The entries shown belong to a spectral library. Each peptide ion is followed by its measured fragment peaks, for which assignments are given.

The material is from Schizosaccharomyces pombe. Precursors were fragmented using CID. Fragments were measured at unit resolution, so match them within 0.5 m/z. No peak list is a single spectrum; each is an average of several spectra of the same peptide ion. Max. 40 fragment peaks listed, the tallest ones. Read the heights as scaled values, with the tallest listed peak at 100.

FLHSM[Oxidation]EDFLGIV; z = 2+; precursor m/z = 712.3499
530.2 : 16 y5-H2O
568.6 : 3
580.4 : 6
583.2 : 3
588.3 : 6
597.3 : 36 b10++
597.9 : 5
609.2 : 4
612.1 : 3
621.9 : 6
631.2 : 10
639.9 : 31
644.9 : 27
653.8 : 100 b11++
654.4 : 14
655.5 : 4
668.7 : 3
671.1 : 4
672.2 : 4
676.7 : 11
677.7 : 7
680.8 : 5
685.3 : 9
690.7 : 21
691.6 : 5
694.4 : 13
697.2 : 4
698.1 : 4
700.0 : 10
702.5 : 11
703.3 : 13 prec-H2O++
761.4 : 4 b6
867.2 : 3
876.3 : 7 b7
934.6 : 5
1023.5 : 5 b8
1046.4 : 4
1136.4 : 15 b9
1137.6 : 4 b9 iso1
1193.4 : 29 b10
Probability correct: 0.99